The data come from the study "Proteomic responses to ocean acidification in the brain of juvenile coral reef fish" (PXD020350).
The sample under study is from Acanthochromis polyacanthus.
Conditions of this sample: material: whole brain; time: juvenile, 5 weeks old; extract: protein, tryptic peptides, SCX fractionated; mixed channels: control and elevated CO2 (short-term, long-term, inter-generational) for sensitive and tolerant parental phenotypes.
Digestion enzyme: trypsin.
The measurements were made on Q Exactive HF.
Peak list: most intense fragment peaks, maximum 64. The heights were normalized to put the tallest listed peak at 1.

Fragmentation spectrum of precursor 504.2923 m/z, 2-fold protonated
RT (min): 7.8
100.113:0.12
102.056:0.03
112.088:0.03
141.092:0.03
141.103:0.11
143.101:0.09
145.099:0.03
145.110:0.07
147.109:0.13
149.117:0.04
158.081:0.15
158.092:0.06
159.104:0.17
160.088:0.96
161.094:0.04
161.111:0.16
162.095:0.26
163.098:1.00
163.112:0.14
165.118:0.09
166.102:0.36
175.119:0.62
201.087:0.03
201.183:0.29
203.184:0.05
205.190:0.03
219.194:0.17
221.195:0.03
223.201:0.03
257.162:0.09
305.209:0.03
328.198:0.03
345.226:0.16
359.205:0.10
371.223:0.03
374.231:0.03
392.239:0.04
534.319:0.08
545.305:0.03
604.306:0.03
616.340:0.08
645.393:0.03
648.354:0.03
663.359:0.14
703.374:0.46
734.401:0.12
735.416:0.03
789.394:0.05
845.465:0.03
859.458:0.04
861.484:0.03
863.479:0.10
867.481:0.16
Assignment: (+304.21)-SAAEAVR, very strong
Theoretical neutral mass: 1006.5714 Da
Matched intensity: 21%
Bond coverage: 6 of 6
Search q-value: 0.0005
Measured neutral mass: 1006.570 Da
Order not shown by the fragments: none
Peak assignments: 175.119: y1 +R, 345.226: y3 +AV, 545.305: y5 +AE, 616.340: y6 +A, 392.239: b1 +(+304.21)-S, 534.319: b3 +AA, 663.359: b4 +E, 734.401: b5 +A, 158.092: y1-NH3, 257.162: y2-NH3, 328.198: y3-NH3, 102.056: immonium E, 112.088: immonium R-NH3